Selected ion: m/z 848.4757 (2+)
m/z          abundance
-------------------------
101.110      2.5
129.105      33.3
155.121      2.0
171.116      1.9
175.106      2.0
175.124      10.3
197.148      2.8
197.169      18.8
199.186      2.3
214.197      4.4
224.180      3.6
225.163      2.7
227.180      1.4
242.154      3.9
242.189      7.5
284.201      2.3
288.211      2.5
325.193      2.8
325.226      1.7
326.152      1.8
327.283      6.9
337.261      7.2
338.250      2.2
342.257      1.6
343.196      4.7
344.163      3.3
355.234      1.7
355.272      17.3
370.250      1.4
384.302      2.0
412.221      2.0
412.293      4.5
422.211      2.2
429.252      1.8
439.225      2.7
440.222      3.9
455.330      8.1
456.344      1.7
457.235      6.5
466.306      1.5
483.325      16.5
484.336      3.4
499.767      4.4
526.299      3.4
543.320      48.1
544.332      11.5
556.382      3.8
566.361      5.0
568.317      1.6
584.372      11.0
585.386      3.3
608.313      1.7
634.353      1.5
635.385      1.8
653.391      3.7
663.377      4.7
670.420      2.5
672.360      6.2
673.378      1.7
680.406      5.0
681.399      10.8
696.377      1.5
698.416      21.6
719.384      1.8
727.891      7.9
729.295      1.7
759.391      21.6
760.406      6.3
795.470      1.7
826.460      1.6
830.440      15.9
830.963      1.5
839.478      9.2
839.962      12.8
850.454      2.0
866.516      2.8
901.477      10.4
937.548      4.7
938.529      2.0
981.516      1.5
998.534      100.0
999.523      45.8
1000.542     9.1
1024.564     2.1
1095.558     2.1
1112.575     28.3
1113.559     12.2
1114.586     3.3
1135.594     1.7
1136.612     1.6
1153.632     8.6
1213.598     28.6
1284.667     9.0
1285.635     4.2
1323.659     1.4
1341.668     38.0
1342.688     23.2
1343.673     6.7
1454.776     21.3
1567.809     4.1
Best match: KIIGATNPAASEPGTIR, 0.99
PTMs: none | Theoretical neutral mass: 1694.9315 Da | Precursor error: +3.1 ppm | Cleavages seen: 11 of 16 | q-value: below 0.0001 | Protein: Nucleoside diphosphate kinase 1 (NDK1, P39207) | Taxon: Arabidopsis thaliana | Precursor neutral mass: 1694.937 Da
Annotated peaks: b2-H2O (224.18), b2-NH3 (225.16), b2 (242.19), b3-H2O (337.26), b3-NH3 (338.25), internal IGAT (343.20), internal IIGA (355.23), b3 (355.27), b4 (412.29), y4-NH3 (429.25), b5-NH3 (466.31), b5 (483.33), y10++ (499.77), y5-NH3 (526.30), y5 (543.32), a6 (556.38), b6-H2O (566.36), b12-H2O++ (568.32), b6 (584.37), y6 (672.36), b7-H2O (680.41), b7-NH3 (681.40), b7 (698.42), y15-NH3++ (719.38), y15++ (727.89), y7 (759.39), b8 (795.47), y8 (830.44), precursor-H2O++ (839.48), precursor-NH3++ (839.96), b9 (866.52), y9 (901.48), b10 (937.55), y10-NH3 (981.52), y10 (998.53), b11 (1024.56), y11-NH3 (1095.56), y11 (1112.58), b12-H2O (1135.59), b12-NH3 (1136.61), b12 (1153.63), y12 (1213.60), y13 (1284.67), y14-H2O (1323.66), y14 (1341.67), y15 (1454.78)

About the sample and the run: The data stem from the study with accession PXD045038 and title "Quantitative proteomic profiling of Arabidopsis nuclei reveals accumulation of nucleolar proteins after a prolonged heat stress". Species sampled: Arabidopsis thaliana. Experimental condition: strain: Col-0; material: seedling nuclei; time: 15-day-old seedlings; medium: MS medium with 1% sucrose; extract: nuclear protein extract. The sample was digested using trypsin. Spectrometer: Q Exactive Plus.